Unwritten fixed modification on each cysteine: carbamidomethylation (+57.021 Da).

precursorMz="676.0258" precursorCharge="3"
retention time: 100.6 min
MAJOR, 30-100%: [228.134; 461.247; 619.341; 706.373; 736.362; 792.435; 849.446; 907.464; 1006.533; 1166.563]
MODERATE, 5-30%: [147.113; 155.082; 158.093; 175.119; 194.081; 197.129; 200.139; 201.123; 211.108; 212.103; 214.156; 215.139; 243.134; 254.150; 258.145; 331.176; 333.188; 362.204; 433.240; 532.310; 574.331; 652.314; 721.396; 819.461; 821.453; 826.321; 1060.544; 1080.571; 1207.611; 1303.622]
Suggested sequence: LEELHNLPGGFLSSVASQK - 99%
Molecular formula: C90H144N24O29; Matched intensity: 53%; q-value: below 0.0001; Species: Dicentrarchus labrax; Precursor neutral mass: 2025.056 Da
Labelled peaks:
mz,ion
147.11,y1
155.08,internal PG
201.12,internal LS
212.10,internal PGG
215.14,a2
243.13,b2
258.15,y2-NH3
362.20,y3
433.24,y4
532.31,y5
619.34,y6
706.37,y7
736.36,b6
819.46,y8
821.45,a7
849.45,b7
1060.54,b10
1080.57,y11
1207.61,b11
Looks chimeric with: VQISAAHTDEDIDHCVDAFIQTGR, charge 4, m/z 675.32; its peaks: y1 175.12, b2 228.13, y3 333.19, y4 461.25, y5 574.33, y6 721.40, y7 792.44, y8 907.46, y9 1006.53, y10 1166.56, y11 1303.62

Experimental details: Organism(s): Dicentrarchus labrax. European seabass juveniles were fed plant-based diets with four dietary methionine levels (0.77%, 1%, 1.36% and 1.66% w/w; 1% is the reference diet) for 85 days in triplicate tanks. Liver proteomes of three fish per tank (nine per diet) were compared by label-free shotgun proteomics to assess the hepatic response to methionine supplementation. Protein digestion was performed with trypsin. Spectrometer: Q Exactive.